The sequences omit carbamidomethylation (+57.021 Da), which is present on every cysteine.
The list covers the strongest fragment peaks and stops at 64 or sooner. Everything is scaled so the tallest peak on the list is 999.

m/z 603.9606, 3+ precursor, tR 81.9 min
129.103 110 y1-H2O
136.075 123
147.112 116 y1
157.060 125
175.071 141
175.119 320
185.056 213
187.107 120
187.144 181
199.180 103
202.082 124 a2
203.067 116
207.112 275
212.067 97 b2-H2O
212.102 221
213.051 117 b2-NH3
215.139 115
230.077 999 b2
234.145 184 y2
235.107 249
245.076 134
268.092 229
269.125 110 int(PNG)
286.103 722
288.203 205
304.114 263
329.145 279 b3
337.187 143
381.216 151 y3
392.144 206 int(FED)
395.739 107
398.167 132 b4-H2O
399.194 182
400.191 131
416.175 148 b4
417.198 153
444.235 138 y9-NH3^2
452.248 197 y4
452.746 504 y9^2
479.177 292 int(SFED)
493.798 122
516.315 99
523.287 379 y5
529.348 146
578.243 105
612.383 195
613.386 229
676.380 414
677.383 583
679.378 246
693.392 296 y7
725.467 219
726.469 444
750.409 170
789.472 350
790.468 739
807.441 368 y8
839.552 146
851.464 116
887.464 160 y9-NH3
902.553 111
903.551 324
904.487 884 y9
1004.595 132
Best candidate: DNVSFEDVPNGLAAFSK
Est. probability: 0.99
Molecular formula: C80H120N20O28
Calculated mass: 1808.8581 Da
Cleavages seen: 11 of 16
Precursor neutral mass: 1808.860 Da
Order not shown by the fragments: D1-N2, F5-V8, G11-L12
Probable co-eluting peptide: FGVAAEDVATTAYEIVR, charge 3, m/z 604.64; its peaks: y1 175.12, y4 516.32, y5 679.38, y6 750.41, y7 851.46

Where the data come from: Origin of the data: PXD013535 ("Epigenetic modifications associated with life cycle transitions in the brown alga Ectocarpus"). The sample comes from Ectocarpus siliculosus. Experimental condition: strain: Ec32; material: histones from isolated nuclei; extract: acid-extracted histones, SDS-PAGE gel band, protease digest. The peptides come from proteins digested with trypsin. Instrument = Q Exactive HF-X; fragmentation = HCD.